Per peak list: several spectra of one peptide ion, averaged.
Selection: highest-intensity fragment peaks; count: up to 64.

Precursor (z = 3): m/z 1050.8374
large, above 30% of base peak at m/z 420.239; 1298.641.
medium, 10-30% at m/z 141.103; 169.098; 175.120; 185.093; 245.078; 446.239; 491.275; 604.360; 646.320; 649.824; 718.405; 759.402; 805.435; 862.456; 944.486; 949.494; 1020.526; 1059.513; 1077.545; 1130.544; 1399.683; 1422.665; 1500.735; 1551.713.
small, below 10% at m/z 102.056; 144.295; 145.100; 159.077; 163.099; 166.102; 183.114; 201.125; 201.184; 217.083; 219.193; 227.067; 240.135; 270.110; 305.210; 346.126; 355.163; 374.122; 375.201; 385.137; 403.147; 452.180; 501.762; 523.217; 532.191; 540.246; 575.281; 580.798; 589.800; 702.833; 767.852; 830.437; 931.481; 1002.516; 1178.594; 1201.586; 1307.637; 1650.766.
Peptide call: (+304.21)-DALNSGSAGTEDEVTTPAADNAIAEAAER
Est. probability: 99%
Modified residues: an iTRAQ 8-plex tag on the N-terminus; Calculated monoisotopic mass: 3149.4903 Da; Share of listed intensity explained: 86%; Bond coverage: 27 of 28; Source protein: Modulator of FtsH protease HflC (hflC, P0ABC3); Position in protein: 153-181; Order not shown by the fragments: A27-E28
Marked peaks: 175.120 = y1; 375.201 = y3; 446.239 = y4; 575.281 = y5; 646.320 = y6; 759.402 = y7; 830.437 = y8; 944.486 = y9; 1059.513 = y10; 1130.544 = y11; 1201.586 = y12; 1298.641 = y13; 649.824 = y13(2+); 1399.683 = y14; 1500.735 = y15; 420.239 = b1; 491.275 = b2; 604.360 = b3; 718.405 = b4; 805.435 = b5; 862.456 = b6; 949.494 = b7; 1020.526 = b8; 1077.545 = b9; 1178.594 = b10; 1307.637 = b11; 1422.665 = b12; 1551.713 = b13; 1650.766 = b14; 931.481 = b7-18; 1002.516 = b8-18; 141.103 = int PA-28; 159.077 = int SA; 169.098 = int PA; 183.114 = int VT-18; 201.125 = int VT; 217.083 = int ED-28; 227.067 = int ED-18; 240.135 = int PAA; 245.078 = int ED; 346.126 = int TED; 355.163 = int PAAD; 374.122 = int EDE; 403.147 = int GTED; 540.246 = int PAADNA; 102.056 = E immonium; 305.210 = intact tag

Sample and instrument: Source species: Escherichia coli. Fragmentation | HCD.